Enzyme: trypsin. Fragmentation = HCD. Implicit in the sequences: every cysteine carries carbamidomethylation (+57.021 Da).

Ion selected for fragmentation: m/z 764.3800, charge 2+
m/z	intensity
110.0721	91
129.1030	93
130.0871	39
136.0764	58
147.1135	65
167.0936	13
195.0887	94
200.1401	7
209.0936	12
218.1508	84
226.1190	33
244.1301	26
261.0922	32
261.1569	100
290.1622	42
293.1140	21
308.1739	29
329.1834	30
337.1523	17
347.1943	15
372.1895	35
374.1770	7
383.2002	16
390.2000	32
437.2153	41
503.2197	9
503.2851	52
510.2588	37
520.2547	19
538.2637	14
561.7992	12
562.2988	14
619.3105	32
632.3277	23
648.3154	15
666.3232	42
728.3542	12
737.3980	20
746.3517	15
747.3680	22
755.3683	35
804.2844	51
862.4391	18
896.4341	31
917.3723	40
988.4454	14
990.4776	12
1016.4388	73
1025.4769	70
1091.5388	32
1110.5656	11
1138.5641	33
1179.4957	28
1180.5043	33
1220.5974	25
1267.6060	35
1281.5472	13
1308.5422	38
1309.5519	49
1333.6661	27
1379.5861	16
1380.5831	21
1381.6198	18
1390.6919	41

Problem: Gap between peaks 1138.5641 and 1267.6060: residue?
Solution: The spacing of 129.0419 matches glutamine (Q) with deamidation, whose residue mass is 129.0426.

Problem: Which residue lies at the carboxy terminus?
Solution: Lysine [K].

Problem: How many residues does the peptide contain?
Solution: 13 residues.

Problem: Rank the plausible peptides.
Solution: HGLETQVMELQ[Deamidated]NK
Match confidence: confident
Alternatives: none

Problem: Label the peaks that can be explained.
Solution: 261.1569 (y2); 195.0887 (b2); 129.1030 (y1-H2O); 110.0721 (imm(H)); 1025.4769 (b9); 147.1135 (y1); 503.2851 (y4); 290.1622 (b3-H2O); 666.3232 (b6); 437.2153 (b4); 1390.6919 (y12); 130.0871 (y1-NH3); 1267.6060 (b11); 755.3683 (parent-H2O 2+); 372.1895 (y3-H2O); 1138.5641 (b10); 261.0922 (internal ME); 1091.5388 (y9); 390.2000 (y3); 896.4341 (b8); 329.1834 (internal TQV); 308.1739 (b3); 1333.6661 (y11); 244.1301 (y2-NH3); 1220.5974 (y10); 632.3277 (y5); 520.2547 (b5-H2O); 862.4391 (y7); 383.2002 (b7 2+); 648.3154 (b6-H2O); 538.2637 (b5); 167.0936 (a2); 1110.5656 (a10); 503.2197 (internal MELQ[Deamidated]); 374.1770 (internal MEL)

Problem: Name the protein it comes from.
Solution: Cingulin (CGN, Q9P2M7), residues 439 to 451.

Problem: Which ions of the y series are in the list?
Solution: y1, y2, y3, y4, y5, y7, y9, y10, y11 and y12.